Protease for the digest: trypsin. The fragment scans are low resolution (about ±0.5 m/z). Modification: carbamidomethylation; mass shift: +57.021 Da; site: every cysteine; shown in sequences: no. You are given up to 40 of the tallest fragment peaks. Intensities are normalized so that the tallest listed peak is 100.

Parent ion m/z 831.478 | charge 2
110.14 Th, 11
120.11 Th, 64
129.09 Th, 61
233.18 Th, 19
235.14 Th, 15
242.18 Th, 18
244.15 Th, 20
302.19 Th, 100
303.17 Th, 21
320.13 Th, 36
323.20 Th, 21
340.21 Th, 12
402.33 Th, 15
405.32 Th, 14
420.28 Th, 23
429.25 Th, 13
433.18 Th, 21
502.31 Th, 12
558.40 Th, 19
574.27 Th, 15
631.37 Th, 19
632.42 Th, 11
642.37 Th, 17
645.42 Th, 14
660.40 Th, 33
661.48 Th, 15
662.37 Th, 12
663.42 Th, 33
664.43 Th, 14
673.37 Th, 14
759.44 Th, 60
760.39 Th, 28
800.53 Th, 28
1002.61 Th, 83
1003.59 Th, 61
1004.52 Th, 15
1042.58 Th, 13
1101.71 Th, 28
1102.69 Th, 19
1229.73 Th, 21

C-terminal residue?
Residue: lysine (K).

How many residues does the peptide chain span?
15 residues in total.

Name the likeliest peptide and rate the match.
  ATFIKVPQNPHGKPK	confident, 99%

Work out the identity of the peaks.
- y_2 +PK, 244.15
- y_4 +GK, 429.25
- y_6 +PH, 663.42
- y_9 +PQN, 1002.61
- y_10 +V, 1101.71
- y_11 +K, 1229.73
- b_3 +ATF, 320.13
- b_4 +I, 433.18
- b_6 +KV, 660.40
- y_1-H2O, 129.09
- y_6-H2O, 645.42
- b_3-H2O, 302.19
- b_6-H2O, 642.37
- a_4, 405.32
- immonium H, 110.14
- immonium F, 120.11
- b_6 isotope, 661.48
- y_6 isotope, 664.43
- y_9 isotope, 1003.59
- y_10 isotope, 1102.69

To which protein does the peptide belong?
Nucleolin (Ncl, P09405), residues 510 to 524.

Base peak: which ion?
You are looking at b_3-H2O at m/z 302.19, which corresponds to the first 3 residues (ATF), charge 1+ after loss of water.

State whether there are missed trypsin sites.
Yes, 1; the enzyme did not cut after K5.